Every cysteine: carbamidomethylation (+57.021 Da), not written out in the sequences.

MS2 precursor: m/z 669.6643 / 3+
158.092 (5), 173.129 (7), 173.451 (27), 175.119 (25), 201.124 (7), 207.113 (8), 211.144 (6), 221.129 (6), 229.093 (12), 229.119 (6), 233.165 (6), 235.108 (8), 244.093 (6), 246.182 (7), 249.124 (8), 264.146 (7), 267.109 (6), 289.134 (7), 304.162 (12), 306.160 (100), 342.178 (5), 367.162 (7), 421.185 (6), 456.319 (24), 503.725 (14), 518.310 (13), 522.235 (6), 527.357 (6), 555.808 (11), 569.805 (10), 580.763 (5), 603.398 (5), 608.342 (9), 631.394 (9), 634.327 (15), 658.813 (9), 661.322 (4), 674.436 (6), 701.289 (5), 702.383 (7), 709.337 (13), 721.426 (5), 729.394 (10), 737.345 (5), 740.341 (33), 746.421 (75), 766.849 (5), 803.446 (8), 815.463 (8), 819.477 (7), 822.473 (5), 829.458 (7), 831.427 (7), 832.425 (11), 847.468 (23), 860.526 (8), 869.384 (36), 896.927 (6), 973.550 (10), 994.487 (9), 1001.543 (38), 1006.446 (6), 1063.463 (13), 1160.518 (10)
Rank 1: RITFIDTPGHEAFTDMR, probability 99%
Modifications: none
Formula: C88H135N25O27S
Precursor error: +1.5 ppm
Intensity explained: 64%
Source protein: Translation initiation factor IF-2 (infB, Q8R5Z1)
Taxon: Fusobacterium nucleatum
Neutral mass: 2005.971 Da
Order taken from the database: R1-F4, A12-F13
Matched peaks: y_1+ +R at 175.119 | y_2+ +M at 306.160 | y_3+ +D at 421.185 | y_4+ +T at 522.235 | y_6+ +AF at 740.341 | y_7+ +E at 869.384 | y_8+ +H at 1006.446 | y_8++ at 503.725 | y_9+ +G at 1063.463 | y_10+ +P at 1160.518 | y_10++ at 580.763 | b_4+ at 518.310 | b_5+ +I at 631.394 | b_6+ +D at 746.421 | b_7+ +T at 847.468 | b_9+ +PG at 1001.543 | b_10++ +H at 569.805 | b_11++ +E at 634.327 | y_1-NH3+ at 158.092 | y_2-NH3+ at 289.134 | b_6-NH3+ at 729.394 | b_7-H2O+ at 829.458 | a_5+ at 603.398 | a_7+ at 819.477 | a_9+ at 973.550 | internal ID-CO at 201.124 | internal TF-CO at 221.129 | internal ID at 229.119 | internal TF at 249.124 | internal HE at 267.109

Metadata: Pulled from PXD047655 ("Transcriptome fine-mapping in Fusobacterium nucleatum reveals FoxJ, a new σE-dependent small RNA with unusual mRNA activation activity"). Taxonomy: Fusobacterium nucleatum subsp. nucleatum ATCC 23726. Enzyme used for proteolysis: trypsin. MS2 spectra: HCD, acquired on Orbitrap Fusion.